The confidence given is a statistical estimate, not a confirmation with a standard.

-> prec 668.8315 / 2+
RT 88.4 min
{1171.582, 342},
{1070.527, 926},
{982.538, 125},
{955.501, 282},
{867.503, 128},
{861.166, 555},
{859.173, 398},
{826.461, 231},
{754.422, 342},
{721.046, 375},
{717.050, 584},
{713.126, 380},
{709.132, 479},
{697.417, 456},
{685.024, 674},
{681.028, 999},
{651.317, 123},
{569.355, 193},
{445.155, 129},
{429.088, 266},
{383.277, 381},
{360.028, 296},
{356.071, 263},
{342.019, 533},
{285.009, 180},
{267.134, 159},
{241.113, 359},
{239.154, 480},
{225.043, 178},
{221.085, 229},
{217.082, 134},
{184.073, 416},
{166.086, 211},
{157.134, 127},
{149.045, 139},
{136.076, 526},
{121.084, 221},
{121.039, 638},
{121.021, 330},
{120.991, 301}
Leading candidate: RIIWQEEDTF (0.99)
Modifications: none
Precursor error: +1.9 ppm
Explained intensity: 23%
Cleavages seen: 7 of 9
Protein's organism: Homo sapiens
Measured neutral mass: 1335.648 Da
Residues whose order the peaks leave open: R1-I3
Fragment ions: 1070.527 b8; 697.417 b5; 383.277 b3; 1171.582 b9; 955.501 b7; 826.461 b6; 166.086 y1; 569.355 b4; 267.134 y2

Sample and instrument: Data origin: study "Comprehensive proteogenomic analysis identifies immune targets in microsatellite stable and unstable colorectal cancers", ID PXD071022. The biological source of the sample is Homo sapiens. Conditions of this sample: material: primary tumor tissue (colon); clinical group: gastrointestinal stromal tumor; extract: HLA class I peptides (W6/32 immunoprecipitation). Digestion enzyme: none used. For these measurements the instrument was Orbitrap Ascend.